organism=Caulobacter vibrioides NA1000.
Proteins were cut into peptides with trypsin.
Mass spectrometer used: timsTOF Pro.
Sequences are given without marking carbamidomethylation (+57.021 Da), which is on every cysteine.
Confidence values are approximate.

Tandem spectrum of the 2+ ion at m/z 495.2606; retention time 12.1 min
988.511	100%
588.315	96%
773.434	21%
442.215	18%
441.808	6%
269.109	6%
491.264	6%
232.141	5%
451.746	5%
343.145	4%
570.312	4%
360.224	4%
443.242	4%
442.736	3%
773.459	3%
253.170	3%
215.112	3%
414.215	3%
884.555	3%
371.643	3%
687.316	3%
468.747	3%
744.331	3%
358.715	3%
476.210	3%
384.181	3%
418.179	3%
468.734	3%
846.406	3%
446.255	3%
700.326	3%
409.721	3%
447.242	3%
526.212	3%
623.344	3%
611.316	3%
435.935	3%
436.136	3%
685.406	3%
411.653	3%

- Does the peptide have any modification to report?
  No, there is none to report.

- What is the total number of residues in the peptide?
  Residue count: 10.

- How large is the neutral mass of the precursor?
  A neutral mass of 988.507 Da follows from (m/z − 1.00728) × 2.

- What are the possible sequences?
  SEGKPMGGVK
Confidence in the match: confident, 99%

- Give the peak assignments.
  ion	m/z
int. PMGG	343.145
y7^2	358.715
y4	360.224
b4-H2O	384.181
int. GKPM	414.215
int. PMGGV	442.215
y9-H2O^2	442.736
y9^2	451.746
y5	491.264
y6	588.315
b7	687.316
b8	744.331
y8	773.434